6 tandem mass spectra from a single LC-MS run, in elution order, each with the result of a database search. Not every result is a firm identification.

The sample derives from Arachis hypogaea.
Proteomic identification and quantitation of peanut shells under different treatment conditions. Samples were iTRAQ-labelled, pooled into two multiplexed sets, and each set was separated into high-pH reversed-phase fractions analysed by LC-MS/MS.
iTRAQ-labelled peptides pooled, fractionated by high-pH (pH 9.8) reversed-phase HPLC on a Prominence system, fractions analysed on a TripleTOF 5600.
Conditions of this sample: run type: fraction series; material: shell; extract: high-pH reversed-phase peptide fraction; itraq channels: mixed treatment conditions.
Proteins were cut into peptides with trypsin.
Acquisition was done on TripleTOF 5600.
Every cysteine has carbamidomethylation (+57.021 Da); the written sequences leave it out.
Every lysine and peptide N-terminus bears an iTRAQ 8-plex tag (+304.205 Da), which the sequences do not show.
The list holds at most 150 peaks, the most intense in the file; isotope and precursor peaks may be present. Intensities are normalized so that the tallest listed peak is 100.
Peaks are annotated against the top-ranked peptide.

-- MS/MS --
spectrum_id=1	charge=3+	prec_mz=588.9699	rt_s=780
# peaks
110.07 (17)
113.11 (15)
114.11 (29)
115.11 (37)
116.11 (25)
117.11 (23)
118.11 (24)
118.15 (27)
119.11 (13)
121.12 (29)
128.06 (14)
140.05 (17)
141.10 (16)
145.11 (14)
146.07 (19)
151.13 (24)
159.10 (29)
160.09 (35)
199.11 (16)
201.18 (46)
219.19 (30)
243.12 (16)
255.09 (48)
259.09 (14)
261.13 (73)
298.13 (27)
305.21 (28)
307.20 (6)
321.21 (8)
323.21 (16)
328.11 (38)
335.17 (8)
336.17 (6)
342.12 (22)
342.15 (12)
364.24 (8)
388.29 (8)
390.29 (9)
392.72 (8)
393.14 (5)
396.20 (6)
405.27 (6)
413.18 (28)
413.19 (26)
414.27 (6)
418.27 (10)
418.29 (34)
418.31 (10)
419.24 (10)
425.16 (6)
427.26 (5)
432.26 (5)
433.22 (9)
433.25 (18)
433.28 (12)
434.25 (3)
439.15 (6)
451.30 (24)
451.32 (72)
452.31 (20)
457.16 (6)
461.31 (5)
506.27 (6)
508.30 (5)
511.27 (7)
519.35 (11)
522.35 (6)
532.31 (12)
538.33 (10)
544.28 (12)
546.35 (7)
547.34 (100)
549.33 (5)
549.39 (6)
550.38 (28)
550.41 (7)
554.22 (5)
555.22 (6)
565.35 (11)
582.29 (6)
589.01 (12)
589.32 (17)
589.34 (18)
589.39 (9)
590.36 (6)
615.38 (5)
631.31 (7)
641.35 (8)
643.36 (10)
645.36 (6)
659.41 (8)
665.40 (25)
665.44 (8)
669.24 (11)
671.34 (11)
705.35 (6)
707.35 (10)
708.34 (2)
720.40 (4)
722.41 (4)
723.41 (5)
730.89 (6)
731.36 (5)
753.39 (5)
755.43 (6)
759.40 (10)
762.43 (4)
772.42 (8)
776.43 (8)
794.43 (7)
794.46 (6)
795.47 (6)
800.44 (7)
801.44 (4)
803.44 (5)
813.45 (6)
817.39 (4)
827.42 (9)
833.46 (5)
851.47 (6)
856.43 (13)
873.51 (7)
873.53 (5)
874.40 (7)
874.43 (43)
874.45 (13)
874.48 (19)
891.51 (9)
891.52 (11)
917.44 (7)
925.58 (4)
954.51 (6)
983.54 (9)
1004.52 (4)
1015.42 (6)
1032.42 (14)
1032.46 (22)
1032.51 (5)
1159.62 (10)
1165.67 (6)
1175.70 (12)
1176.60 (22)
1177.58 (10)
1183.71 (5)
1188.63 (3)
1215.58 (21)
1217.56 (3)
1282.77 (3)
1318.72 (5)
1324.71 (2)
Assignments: none
Best candidate: unidentified

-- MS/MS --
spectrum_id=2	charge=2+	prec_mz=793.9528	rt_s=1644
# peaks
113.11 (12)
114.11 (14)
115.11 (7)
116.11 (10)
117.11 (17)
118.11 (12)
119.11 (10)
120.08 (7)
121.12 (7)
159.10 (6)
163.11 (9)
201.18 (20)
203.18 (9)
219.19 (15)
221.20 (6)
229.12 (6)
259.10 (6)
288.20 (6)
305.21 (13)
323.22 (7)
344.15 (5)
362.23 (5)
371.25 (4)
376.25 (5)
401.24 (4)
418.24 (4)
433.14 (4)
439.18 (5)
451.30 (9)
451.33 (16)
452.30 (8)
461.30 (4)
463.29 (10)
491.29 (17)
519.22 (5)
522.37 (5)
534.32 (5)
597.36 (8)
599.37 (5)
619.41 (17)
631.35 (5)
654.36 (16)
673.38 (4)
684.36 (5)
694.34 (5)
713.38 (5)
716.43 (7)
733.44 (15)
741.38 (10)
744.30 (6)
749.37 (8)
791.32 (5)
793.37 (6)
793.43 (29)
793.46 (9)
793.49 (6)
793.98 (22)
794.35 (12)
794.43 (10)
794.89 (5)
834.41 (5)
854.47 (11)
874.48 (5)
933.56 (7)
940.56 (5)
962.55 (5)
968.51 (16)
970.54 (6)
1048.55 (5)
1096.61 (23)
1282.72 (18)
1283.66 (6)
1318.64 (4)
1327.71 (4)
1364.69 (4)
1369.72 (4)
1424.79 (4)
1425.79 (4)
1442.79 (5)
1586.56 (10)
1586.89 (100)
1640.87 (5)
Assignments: y1 +K = 451.33; y3 +PA = 619.41; y4 +N = 733.44; y6 +SL = 933.56; y7 +Y = 1096.61; b1 +W = 491.29; b2 +Y = 654.36; b3 +S = 741.38; b4 +L = 854.47; b5 +N = 968.51; y4-NH3 = 716.43; b6-NH3 = 1048.55; a1 = 463.29; a3 = 713.38; cleaved tag = 305.21; reporter ion = 113.11; reporter ion = 114.11; reporter ion = 115.11; reporter ion = 116.11; reporter ion = 117.11; reporter ion = 118.11; reporter ion = 119.11; reporter ion = 121.12
Best candidate: WYSLNPAK, probability 99%
PTMs: only the fixed ones
Monoisotopic mass: 1585.9078 Da
Precursor error: -10.5 ppm
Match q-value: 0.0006

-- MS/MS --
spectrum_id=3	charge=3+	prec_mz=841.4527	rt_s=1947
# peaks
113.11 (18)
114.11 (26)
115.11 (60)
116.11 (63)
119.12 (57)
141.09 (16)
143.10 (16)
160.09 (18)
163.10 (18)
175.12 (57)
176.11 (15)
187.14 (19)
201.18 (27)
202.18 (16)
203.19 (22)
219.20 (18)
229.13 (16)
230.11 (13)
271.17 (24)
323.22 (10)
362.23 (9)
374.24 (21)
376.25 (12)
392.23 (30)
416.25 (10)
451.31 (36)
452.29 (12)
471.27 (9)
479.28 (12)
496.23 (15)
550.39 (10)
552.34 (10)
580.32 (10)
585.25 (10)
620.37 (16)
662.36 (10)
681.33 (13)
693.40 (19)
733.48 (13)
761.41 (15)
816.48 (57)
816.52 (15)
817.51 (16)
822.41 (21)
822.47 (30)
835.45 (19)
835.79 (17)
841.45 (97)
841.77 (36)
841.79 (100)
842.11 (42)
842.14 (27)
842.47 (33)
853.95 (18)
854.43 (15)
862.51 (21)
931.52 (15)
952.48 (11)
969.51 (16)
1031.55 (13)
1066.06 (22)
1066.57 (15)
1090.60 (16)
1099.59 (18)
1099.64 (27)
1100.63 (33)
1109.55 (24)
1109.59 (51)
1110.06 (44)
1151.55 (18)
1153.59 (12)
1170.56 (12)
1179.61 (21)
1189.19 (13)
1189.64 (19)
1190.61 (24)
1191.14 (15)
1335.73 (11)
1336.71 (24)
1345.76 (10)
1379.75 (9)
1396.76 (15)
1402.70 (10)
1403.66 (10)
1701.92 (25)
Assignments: y1 +R = 175.12; y8 = 816.48; y9 +D = 931.52; y11 +PA = 1099.59; y20++ = 1066.06; b2 +SS = 479.28; b3 +T = 580.32; b4 +L = 693.40; b5 +E = 822.47; b6 +F = 969.51; b13++ = 853.95; y2-NH3 = 271.17; y13-NH3 = 1335.73; b8-NH3 = 1153.59; b19-NH3++ = 1109.55; prec-H2O+++ = 835.45; prec+++ = 841.45; int. TGA = 230.11; reporter ion = 113.11; reporter ion = 114.11; reporter ion = 115.11; reporter ion = 116.11; reporter ion = 119.12; prec-H2O+++ iso1 = 835.79; y20++ iso1 = 1066.57; b19-NH3++ iso1 = 1110.06
Best candidate: SSTLEFNSPRPADSVTGALLR, probability 90%
PTMs: only the fixed ones
Monoisotopic mass: 2521.3443 Da
Precursor error: -3.2 ppm
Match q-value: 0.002

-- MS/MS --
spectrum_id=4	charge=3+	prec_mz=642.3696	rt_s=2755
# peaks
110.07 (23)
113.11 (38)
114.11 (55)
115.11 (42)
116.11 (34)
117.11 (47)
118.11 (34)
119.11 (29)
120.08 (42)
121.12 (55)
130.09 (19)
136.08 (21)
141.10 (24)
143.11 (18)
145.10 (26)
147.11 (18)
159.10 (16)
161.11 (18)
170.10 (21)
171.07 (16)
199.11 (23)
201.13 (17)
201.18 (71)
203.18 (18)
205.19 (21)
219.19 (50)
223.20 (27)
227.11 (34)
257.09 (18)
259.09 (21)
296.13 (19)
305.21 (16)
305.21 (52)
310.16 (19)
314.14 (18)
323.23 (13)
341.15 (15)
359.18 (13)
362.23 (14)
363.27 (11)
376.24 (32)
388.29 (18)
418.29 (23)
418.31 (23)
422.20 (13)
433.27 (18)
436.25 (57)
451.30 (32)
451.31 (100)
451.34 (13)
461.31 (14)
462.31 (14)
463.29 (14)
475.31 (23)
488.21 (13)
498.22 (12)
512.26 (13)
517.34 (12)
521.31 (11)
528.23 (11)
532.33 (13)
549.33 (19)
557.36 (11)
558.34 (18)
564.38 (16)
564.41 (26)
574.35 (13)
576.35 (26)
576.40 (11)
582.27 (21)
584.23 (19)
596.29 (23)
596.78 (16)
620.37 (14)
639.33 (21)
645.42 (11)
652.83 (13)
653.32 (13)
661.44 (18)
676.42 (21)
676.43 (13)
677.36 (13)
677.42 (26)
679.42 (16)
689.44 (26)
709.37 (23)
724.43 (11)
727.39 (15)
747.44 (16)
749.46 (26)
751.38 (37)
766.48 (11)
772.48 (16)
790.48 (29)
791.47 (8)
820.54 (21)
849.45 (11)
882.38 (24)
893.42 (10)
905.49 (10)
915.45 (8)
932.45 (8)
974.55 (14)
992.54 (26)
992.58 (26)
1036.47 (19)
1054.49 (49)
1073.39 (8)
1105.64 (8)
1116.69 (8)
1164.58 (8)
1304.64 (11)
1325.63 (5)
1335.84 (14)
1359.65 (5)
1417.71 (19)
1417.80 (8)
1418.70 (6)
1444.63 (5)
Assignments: none
Best candidate: unidentified

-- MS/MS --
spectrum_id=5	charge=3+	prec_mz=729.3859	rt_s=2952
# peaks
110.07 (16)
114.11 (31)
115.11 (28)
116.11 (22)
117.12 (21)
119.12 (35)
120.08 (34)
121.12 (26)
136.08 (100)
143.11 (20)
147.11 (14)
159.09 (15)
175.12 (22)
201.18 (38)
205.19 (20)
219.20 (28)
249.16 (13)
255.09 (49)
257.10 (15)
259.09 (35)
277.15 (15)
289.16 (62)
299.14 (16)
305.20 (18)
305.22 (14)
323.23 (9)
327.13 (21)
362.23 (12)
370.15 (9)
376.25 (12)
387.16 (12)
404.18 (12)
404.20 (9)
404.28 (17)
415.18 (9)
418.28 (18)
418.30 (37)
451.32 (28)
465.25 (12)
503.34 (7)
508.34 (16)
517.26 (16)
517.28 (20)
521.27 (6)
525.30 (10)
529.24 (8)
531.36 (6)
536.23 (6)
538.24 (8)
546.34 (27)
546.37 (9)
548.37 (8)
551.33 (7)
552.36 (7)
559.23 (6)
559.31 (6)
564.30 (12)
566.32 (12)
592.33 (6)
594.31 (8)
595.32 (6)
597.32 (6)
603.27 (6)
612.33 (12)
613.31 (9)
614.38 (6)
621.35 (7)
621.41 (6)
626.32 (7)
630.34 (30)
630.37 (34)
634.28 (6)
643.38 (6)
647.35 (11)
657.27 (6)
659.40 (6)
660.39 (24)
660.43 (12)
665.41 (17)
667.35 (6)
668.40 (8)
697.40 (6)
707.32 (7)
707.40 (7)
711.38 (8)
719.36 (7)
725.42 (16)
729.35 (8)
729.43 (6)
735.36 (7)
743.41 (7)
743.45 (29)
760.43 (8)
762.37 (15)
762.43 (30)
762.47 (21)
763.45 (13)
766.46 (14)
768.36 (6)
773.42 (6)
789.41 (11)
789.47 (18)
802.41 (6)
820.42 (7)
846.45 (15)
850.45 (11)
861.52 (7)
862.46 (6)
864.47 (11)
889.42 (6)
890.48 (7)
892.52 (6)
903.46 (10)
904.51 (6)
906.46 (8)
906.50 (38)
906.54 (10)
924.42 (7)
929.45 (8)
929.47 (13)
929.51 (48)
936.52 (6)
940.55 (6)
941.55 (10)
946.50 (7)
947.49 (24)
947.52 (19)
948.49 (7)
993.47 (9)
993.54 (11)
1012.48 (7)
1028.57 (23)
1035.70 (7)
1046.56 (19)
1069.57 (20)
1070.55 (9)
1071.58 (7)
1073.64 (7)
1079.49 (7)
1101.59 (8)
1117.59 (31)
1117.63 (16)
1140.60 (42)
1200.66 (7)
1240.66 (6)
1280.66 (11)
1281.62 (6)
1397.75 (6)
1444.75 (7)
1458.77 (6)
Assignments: y1 +R = 175.12; y2 +N = 289.16; y3 +D = 404.18; y4 +L = 517.28; y6 +LL = 743.45; y7 +Y = 906.50; y8 +Y = 1069.57; y9 +A = 1140.60; y12 +GTV = 1397.75; b1 +I = 418.30; b2 +Q = 546.34; b3 +N = 660.39; b5 +EG = 846.45; b6 +T = 947.52; b7 +V = 1046.56; b8 +A = 1117.63; b9 +Y = 1280.66; y3-NH3 = 387.16; y6-H2O = 725.42; b3-NH3 = 643.38; b6-H2O = 929.51; b7-H2O = 1028.57; immonium Y = 136.08; reporter ion = 114.11; reporter ion = 115.11; reporter ion = 116.11; reporter ion = 117.12; reporter ion = 119.12; reporter ion = 121.12
Best candidate: IQNEGTVAYYLLLDNR, probability 99%
PTMs: only the fixed ones
Monoisotopic mass: 2185.1686 Da
Precursor error: -15.0 ppm
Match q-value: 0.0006
Organism: Arachis hypogaea

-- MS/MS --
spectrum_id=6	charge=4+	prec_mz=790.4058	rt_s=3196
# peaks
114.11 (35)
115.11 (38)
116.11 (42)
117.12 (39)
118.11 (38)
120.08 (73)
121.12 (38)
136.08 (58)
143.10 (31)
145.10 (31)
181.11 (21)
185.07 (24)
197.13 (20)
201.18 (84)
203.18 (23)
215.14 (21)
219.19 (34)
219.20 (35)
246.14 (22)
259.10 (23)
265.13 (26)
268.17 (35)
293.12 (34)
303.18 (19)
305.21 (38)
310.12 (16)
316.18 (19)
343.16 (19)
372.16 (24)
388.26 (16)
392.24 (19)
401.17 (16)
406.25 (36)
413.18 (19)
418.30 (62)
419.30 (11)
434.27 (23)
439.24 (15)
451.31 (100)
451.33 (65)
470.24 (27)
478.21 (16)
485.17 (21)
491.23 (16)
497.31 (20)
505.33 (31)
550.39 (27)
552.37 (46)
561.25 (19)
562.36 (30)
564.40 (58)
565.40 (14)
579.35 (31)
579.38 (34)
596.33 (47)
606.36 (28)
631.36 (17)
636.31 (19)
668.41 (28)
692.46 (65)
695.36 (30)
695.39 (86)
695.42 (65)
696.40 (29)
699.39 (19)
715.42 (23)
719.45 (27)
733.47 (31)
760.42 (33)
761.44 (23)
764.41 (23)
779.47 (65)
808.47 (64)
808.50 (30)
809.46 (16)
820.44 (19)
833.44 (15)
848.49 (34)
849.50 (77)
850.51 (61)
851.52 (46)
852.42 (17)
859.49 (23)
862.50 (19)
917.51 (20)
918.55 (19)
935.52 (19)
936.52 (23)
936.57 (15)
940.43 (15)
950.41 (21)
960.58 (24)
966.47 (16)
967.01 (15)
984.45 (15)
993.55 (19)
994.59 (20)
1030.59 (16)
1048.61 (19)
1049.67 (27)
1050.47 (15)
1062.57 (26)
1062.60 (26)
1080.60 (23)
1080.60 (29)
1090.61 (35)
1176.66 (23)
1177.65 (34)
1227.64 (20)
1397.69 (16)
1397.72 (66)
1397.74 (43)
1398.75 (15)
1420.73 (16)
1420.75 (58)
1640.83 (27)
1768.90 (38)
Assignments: y1 +K = 451.33; y2 +T = 552.37; y3 +Y = 715.42; y9 = 1397.74; y11++ +LE = 820.44; y12 +E = 1768.90; y13++ +Y = 966.47; b1 +S = 392.24; b3 +FG = 596.33; b4 +V = 695.39; b5 +I = 808.50; b7 +AN = 993.55; b8 +S = 1080.60; b9 +F = 1227.64; b8-H2O = 1062.60; immonium Y = 136.08; reporter ion = 114.11; reporter ion = 115.11; reporter ion = 116.11; reporter ion = 117.12; reporter ion = 118.11; y9 iso1 = 1398.75
Best candidate: SFGVIANSFYELEPVYADHYTK, probability 99%
PTMs: only the fixed ones
Monoisotopic mass: 3157.6222 Da
Precursor error: -8.9 ppm
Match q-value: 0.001